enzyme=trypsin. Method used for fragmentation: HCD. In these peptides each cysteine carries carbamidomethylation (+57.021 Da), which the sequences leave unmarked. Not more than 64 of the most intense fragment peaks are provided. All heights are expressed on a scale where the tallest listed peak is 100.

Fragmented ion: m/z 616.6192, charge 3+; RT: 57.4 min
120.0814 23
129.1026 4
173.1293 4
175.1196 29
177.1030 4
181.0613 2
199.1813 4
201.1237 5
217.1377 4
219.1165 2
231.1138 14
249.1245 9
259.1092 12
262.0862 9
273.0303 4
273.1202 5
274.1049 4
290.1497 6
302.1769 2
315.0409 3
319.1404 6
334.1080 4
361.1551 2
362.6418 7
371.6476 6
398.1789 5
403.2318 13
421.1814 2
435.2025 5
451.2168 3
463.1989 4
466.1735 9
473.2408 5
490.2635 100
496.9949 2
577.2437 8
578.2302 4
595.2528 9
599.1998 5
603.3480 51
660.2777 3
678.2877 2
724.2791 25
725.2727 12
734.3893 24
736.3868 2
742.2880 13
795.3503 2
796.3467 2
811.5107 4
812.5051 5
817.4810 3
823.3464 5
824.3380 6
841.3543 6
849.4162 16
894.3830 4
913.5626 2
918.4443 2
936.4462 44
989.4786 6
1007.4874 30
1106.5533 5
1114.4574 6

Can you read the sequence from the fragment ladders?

The precursor sits at m/z 616.6192 with charge 3+, so the neutral mass is 1846.836 Da.

From a start of water plus a proton (19.018), the y ions read from the C-terminal end:
y1 175.1196: +156.1018 = R
y2 290.1497: +115.0301 = D
y3 403.2318: +113.0821 = L/I
y4 490.2635: +87.0317 = S
y5 603.3480: +113.0845 = L/I
y6 734.3893: +131.0413 = M
y7 849.4162: +115.0269 = D
y8 936.4462: +87.0300 = S
y9 1007.4874: +71.0412 = A
y10 1106.5533: +99.0659 = V
From the final y ion to the full peptide (MH+): 741.29 = residues left unassigned

b ions read from the N-terminal end; the starting point is a proton (1.007):
b 595.2528: +594.2455 = residues left unassigned
b 742.2880: +147.0352 = M(+15.99)
b 841.3543: +99.0663 = V
b 1114.4574: +273.1031 = a gap that fits C(+57.02) + L/I, or S + W (order open)

Partial sequence: {594.2455}M(ox)VASDMLSLDR. Mass does not tell L from I, so L stands for either.

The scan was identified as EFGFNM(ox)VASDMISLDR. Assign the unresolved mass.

EFGFN accounts for the 594.2455 gap (calc. 594.244).
Total: 1846.823 Da calculated, 1846.836 Da from the precursor.

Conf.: high
Peak identities: 120.08: Imm-F | 173.13: int(IS-CO) | 175.12: y1 | 201.12: int(IS) | 249.12: a2 | 259.11: b2-H2O | 262.09: int(NM(ox)) | 273.12: y2-NH3 | 274.10: int(ASD) | 290.15: y2 | 302.18: y5²⁺ | 319.14: int(GFN) | 334.11: int(SDM) | 361.16: int(NM(ox)V) | 403.23: y3 | 463.20: b4-H2O | 466.17: int(GFNM(ox)) | 473.24: y4-NH3 | 490.26: y4 | 577.24: b5-H2O | 578.23: b5-NH3 | 595.25: b5 | 603.35: y5 | 678.29: b6-CH4SO | 724.28: b6-H2O | 734.39: y6 | 742.29: b6 | 823.35: b7-H2O | 824.34: b7-NH3 | 841.35: b7 | 849.42: y7 | 894.38: b8-H2O | 918.44: y8-H2O | 936.45: y8 | 989.48: y9-H2O | 1007.49: y9 | 1106.55: y10 | 1114.46: b10